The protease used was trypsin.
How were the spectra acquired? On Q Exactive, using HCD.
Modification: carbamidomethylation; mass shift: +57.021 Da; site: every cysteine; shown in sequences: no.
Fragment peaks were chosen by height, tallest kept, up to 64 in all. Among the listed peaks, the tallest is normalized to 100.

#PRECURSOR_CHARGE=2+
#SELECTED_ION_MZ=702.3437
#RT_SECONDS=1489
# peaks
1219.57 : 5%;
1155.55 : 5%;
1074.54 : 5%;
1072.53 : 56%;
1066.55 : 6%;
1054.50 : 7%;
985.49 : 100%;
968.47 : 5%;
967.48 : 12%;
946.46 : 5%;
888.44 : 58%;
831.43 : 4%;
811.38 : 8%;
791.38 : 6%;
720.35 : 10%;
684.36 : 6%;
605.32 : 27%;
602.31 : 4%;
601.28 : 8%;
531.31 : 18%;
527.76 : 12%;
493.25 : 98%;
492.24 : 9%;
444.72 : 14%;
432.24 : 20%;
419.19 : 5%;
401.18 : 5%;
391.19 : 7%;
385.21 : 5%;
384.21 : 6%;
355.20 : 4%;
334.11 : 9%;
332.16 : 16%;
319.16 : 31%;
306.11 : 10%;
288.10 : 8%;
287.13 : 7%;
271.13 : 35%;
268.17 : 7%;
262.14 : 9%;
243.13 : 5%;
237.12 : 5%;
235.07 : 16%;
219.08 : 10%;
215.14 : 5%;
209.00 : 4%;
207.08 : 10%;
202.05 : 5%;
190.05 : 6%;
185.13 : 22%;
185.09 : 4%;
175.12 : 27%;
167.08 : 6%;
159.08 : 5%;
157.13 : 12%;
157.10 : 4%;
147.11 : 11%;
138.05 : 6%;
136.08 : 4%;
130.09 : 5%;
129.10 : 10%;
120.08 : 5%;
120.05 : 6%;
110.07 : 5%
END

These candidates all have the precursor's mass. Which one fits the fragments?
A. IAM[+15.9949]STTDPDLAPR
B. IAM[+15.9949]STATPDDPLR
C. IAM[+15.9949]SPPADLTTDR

IAM[+15.9949]SPPADLTTDR, candidate C. A count of matched b and y ions gives 8 for A, 8 for B and 15 for C.

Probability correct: 0.99
Fragment matches:
157.10	int. SP-CO
157.13	a2+
167.08	int. SP-H2O
175.12	y1+
185.09	int. SP
185.13	b2+
207.08	int. M[+15.9949]S-CO
215.14	int. LT
219.08	int. AM[+15.9949]
235.07	int. M[+15.9949]S
268.17	b3-CH4SO+
288.10	int. AM[+15.9949]S-H2O
306.11	int. AM[+15.9949]S
332.16	b3+
355.20	b4-CH4SO+
391.19	y3+
401.18	b4-H2O+
419.19	b4+
444.72	y8++
492.24	y4+
493.25	y9++
527.76	y10-H2O++
601.28	y11-H2O++
605.32	y5+
720.35	y6+
791.38	y7+
888.44	y8+
967.48	y9-H2O+
968.47	y9-NH3+
985.49	y9+
1072.53	y10+
1219.57	y11+